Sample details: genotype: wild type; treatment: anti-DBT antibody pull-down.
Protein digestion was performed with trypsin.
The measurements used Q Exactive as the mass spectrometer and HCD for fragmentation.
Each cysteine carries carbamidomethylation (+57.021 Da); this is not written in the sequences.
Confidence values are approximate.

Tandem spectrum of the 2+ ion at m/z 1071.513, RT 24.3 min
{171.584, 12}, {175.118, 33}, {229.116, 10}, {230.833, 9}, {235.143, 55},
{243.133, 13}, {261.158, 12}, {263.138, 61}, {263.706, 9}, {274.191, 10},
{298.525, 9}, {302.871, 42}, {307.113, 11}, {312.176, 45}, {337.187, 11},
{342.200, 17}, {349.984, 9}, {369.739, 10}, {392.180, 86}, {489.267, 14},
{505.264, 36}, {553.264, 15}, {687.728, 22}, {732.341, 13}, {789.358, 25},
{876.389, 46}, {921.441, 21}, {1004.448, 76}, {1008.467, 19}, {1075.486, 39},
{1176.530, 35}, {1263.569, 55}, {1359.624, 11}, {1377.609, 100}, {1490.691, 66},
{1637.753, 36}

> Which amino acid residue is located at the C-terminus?
Arginine, written R.

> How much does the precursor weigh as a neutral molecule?
Neutral mass = 2 × (m/z − 1.00728) = 2141.011 Da.

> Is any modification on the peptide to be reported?
Nope.

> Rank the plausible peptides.
YVELFLNSTAGASGGAYEHR
Estimated confidence: secure, 99%

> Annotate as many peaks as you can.
y14: 1377.609
b3: 392.180
y10: 1004.448
y15: 1490.691
b2: 263.138
a2: 235.143
y13: 1263.569
y8: 876.389
y2: 312.176
y11: 1075.486
b4: 505.264
y16: 1637.753
y12: 1176.530
y1: 175.118
y7: 789.358
int. VEL: 342.200
int. VELF: 489.267
int. EL: 243.133
y6: 732.341
int. LF: 261.158
int. VE: 229.116

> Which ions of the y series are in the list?
y1, y2, y6, y7, y8, y10, y11, y12, y13, y14, y15 and y16.